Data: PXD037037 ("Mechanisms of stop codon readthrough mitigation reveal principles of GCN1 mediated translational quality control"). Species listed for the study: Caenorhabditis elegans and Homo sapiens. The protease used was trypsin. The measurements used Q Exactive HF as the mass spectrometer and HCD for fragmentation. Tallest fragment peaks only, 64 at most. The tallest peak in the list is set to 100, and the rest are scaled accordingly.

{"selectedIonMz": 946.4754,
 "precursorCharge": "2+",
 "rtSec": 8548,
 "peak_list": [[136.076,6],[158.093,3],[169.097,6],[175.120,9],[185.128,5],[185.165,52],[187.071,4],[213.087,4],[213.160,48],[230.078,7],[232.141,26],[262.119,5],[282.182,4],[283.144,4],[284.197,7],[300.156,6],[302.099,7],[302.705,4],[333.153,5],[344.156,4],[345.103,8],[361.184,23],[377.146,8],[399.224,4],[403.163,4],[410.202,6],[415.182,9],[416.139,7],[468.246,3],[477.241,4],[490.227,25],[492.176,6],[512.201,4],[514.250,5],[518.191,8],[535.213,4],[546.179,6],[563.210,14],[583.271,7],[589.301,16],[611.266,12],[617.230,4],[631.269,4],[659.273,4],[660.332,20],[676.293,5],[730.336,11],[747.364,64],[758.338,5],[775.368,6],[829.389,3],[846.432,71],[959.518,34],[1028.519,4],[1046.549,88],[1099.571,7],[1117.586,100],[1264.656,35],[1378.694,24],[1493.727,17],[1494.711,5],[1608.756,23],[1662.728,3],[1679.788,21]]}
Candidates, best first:
1. VLADDNFASIVSAVEEGR, probability 99%
PTMs: none
Intensity explained: 87%
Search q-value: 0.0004
Protein's organism: Caenorhabditis elegans
Observed mass: 1890.936 Da
Peptide ends: one end was not made by the enzyme
Peak identities: y1 = 175.120; y2 = 232.141; y3 = 361.184; y4 = 490.227; y5 = 589.301; y6 = 660.332; y7 = 747.364; y8 = 846.432; y9 = 959.518; y10 = 1046.549; y11 = 1117.586; y12 = 1264.656; y13 = 1378.694; y14 = 1493.727; y15 = 1608.756; y16 = 1679.788; b2 = 213.160; b3 = 284.197; b4 = 399.224; b5 = 514.250; b7 = 775.368; y1-NH3 = 158.093; y3-NH3 = 344.156; y7-NH3 = 730.336; y11-H2O = 1099.571; b6-NH3 = 611.266; b7-NH3 = 758.338; a2 = 185.165; int. LA = 185.128; int. AD = 187.071; int. DN = 230.078; int. NF = 262.119; int. LAD = 300.156; int. ADD = 302.099; int. DDN = 345.103; int. DNF = 377.146; int. LADD = 415.182; int. ADDN = 416.139; int. DDNF = 492.176